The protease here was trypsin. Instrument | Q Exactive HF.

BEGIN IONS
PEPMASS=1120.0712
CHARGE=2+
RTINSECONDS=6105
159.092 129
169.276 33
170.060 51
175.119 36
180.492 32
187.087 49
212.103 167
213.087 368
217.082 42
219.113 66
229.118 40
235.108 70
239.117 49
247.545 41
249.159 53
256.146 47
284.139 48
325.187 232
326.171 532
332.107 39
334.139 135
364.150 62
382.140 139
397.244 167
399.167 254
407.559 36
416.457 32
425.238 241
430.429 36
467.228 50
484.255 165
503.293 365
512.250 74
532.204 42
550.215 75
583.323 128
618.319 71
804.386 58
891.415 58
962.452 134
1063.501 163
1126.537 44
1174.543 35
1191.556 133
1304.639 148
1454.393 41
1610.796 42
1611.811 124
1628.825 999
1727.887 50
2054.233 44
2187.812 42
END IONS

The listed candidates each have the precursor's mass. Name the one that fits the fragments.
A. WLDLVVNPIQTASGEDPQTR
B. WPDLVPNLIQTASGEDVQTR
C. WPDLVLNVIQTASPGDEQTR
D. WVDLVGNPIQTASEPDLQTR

B, WPDLVPNLIQTASGEDVQTR.

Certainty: 99%
Annotated peaks: 1628.83 = y15; 326.17 = internal-PDL; 213.09 = internal-PD; 503.29 = y4; 399.17 = b3; 425.24 = internal-PDLV; 325.19 = internal-PNL; 212.10 = internal-PN; 484.26 = a4; 1063.50 = y10; 1304.64 = y12; 962.45 = y9; 1191.56 = y11; 159.09 = Imm-W; 512.25 = b4; 618.32 = y5; 804.39 = y7; 891.42 = y8; 1727.89 = y16; 284.14 = b2; 256.15 = a2; 229.12 = internal-DL; 175.12 = y1; 1174.54 = y11-NH3